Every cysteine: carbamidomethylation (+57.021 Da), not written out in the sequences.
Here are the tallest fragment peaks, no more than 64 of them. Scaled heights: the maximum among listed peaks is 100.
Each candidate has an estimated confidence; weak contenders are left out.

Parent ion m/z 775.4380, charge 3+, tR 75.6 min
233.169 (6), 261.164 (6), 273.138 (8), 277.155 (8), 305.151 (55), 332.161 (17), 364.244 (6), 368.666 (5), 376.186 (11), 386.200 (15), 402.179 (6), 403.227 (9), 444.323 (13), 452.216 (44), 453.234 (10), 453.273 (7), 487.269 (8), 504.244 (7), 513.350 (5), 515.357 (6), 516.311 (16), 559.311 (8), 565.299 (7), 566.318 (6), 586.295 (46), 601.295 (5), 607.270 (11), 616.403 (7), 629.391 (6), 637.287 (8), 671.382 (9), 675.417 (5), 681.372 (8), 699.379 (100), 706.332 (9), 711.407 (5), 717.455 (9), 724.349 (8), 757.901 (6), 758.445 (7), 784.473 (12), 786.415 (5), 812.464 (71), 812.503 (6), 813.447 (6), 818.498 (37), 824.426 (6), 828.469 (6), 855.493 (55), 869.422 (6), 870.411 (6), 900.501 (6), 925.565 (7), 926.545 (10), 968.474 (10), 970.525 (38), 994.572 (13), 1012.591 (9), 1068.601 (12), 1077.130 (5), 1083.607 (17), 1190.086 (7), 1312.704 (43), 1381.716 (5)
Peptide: HYTLALLLSPFSYTTTAVVVK
Confidence in the match: very strong
Other contenders: nothing close
Mass error: +4.0 ppm | Intensity explained: 46% | Measured neutral mass: 2323.292 Da | Order not shown by the fragments: H1-T3, L4-A5, P10-F11, S12-Y13, V18-K21
Peak identities:
| m/z | ion |
|---|---|
| 699.379 | b6 |
| 812.464 | b7 |
| 586.295 | b5 |
| 1312.704 | y12 |
| 818.498 | y8 |
| 332.161 | internal SPF |
| 994.572 | b9-H2O |
| 444.323 | y4 |
| 784.473 | a7 |
| 1068.601 | y10 |
| 1012.591 | b9 |
| 717.455 | y7 |
| 273.138 | a2 |
| 681.372 | b6-H2O |
| 616.403 | y6 |
| 925.565 | b8 |
| 813.447 | y15++ |
| 402.179 | b3 |
| 515.357 | y5 |
| 1381.716 | y13-H2O |

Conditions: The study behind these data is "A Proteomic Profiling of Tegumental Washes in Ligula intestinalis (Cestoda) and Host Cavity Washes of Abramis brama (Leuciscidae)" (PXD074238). The study characterises the host–parasite interface between Ligula intestinalis plerocercoids and their fish host, the common bream. Proteomes of tegumental washes from the parasite surface and of body cavity washes from infected and uninfected bream were compared, with each sample run in duplicate. Sample conditions: extract: PBS wash with protease inhibitors. Enzyme: trypsin. The data come from timsTOF Pro.